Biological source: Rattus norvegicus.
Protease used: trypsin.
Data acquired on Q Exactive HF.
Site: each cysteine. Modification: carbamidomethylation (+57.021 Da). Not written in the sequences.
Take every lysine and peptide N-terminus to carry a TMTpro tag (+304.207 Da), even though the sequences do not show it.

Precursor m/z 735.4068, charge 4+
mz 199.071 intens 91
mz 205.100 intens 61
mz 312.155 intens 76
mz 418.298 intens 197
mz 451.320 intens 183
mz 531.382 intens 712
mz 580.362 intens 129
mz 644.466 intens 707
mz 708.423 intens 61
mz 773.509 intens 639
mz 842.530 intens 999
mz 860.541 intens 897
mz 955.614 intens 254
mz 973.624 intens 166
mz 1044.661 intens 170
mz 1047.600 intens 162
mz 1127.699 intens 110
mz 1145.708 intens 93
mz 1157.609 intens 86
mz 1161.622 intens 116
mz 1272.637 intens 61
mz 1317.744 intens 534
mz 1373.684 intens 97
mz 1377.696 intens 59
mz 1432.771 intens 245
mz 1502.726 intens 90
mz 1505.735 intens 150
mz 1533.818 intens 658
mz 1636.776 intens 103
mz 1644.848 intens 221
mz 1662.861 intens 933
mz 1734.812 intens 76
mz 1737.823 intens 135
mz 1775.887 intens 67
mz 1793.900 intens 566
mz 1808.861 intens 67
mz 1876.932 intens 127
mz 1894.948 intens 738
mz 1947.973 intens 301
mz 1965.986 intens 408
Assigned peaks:
  451.32 y1
  580.36 y2
  708.42 y3
  1047.60 y6
  1317.74 y8
  1432.77 y9
  1533.82 y10
  1662.86 y11
  1793.90 y12
  1894.95 y13
  1965.99 y14
  418.30 b1
  531.38 b2
  644.47 b3
  773.51 b4
  860.54 b5
  973.62 b6
  1044.66 b7
  1145.71 b8
  1644.85 y11-H2O
  1775.89 y12-H2O
  1876.93 y13-H2O
  1947.97 y14-H2O
  842.53 b5-H2O
  955.61 b6-H2O
  1127.70 b8-H2O
Possible identities:
#1 LLIESLATMETDNRPELQEK [99%]
Precursor error: +0.1 ppm; Matched intensity: 89%; Backbone bonds with an ion: 16 of 19; Protein match: Ecm29 proteasome adaptor and scaffold (Ecpas, A0A8I6A123); Protein's organism: Rattus norvegicus; Neutral mass: 2937.598 Da; Order not fixed by the main ion series: N13-R14, P15-L17